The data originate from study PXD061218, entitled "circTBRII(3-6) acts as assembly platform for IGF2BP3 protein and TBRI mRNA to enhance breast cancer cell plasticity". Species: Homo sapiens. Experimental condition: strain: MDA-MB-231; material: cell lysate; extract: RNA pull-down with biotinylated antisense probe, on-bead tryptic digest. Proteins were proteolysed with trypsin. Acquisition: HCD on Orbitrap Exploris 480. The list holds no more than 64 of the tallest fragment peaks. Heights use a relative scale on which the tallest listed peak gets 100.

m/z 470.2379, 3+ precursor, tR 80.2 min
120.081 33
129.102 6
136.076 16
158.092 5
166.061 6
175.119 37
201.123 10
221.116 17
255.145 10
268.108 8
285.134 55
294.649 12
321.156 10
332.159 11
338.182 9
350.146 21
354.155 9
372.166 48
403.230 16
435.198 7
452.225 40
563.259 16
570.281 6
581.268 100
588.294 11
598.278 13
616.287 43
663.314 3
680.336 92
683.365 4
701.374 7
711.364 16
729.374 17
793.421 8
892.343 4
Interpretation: FHSPFIVENYR
Posterior probability: 99%
Modified residues: none | Molecular formula: C67H93N17O17 | Precursor error: -1.2 ppm | Intensity explained: 84% | Bonds covered: 8 of 10 | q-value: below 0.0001 | Taxon: Homo sapiens | Residues whose order the peaks leave open: F1-H2, P4-F5
Peak identities:
- Imm-F, 120.081
- Imm-Y, 136.076
- y1-17, 158.092
- y1, 175.119
- b2, 285.134
- y2-17, 321.156
- y5-17^2, 332.159
- y2, 338.182
- b3-18, 354.155
- b3, 372.166
- y3-17, 435.198
- y3, 452.225
- y4-18, 563.259
- y4, 581.268
- a5, 588.294
- b5-18, 598.278
- b5, 616.287
- y5-17, 663.314
- y5, 680.336
- a6, 701.374
- b6-18, 711.364
- b6, 729.374
- y6, 793.421